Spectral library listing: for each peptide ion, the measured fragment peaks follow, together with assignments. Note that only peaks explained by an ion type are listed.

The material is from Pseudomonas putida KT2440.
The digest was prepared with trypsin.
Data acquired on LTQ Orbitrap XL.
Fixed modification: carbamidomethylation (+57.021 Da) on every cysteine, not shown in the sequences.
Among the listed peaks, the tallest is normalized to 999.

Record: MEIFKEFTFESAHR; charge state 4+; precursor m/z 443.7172
175.119 609 y1
221.127 160 int. FT-CO
233.095 413 a2
235.628 87 y4(2+)
249.123 155 int. FT
261.090 221 b2
276.172 87 int. FK
312.179 107 y2
383.214 231 y3
470.245 999 y4
581.276 45 y5-H2O
599.288 643 y5
626.304 42 y10(2+)
746.358 249 y6
1123.516 147 y9
Conf.: secure, 99%

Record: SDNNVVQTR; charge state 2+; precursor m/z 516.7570
72.081 28 immonium V
87.056 155 immonium N
175.072 50 a2
175.119 99 y1
203.067 100 b2
229.093 57 int. NN
276.166 139 y2
404.225 342 y3
414.125 85 b4-NH3
431.154 58 b4
503.293 999 y4
513.196 24 b5-NH3
530.219 25 b5
602.363 243 y5
716.402 150 y6
830.452 25 y7
Conf.: secure, 99%